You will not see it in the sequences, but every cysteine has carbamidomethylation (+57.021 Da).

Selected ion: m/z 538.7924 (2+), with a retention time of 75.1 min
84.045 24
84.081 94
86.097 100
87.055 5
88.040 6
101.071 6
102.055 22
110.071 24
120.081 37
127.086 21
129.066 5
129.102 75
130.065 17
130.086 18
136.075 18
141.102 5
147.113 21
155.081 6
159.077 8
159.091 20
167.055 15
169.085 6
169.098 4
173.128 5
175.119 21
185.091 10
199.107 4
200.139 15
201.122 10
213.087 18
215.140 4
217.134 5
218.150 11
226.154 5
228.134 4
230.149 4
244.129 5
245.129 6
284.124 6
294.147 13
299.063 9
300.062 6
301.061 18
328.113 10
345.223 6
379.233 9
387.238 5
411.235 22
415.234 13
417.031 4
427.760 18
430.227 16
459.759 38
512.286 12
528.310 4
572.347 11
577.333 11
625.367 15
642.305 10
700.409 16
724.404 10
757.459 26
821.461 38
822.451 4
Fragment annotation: {"147.113": "y1+ +K", "294.147": "y2+ +M(+15.99)", "577.333": "y5+ +GII", "724.404": "y6+ +F", "821.461": "y7+ +P", "411.235": "y7++", "459.759": "y8++ +P", "159.077": "b2+ +TG", "129.102": "y1-H2O+", "130.086": "y1-NH3+", "230.149": "y2-CH4SO+", "757.459": "y7-CH4SO+", "379.233": "y7-CH4SO++", "427.760": "y8-CH4SO++", "228.134": "a3+", "415.234": "int(PFGI)", "512.286": "int(PPFGI)", "625.367": "int(PPFGII)", "84.081": "immonium K-NH3", "86.097": "immonium L/I", "120.081": "immonium F"}
Proposed peptide: TGPPFGIIM(+15.99)K, 99%
Chemical formula: C50H81N11O13S; Monoisotopic mass: 1075.5736 Da; Explained intensity: 57%; Bond coverage: 6 of 9; Source protein: HLCS (MEDL_61781, A0A8S3V5V8); Residues: 144-153; Organism: Mytilus edulis; Observed mass: 1075.570 Da

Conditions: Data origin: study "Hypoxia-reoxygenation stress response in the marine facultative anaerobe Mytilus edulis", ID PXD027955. Material from Mytilus edulis was analysed. Experimental condition: material: digestive gland mitochondria; extract: phosphoprotein enrichment; treatment: normoxic control. Proteolysis: trypsin. Instrument | Q Exactive.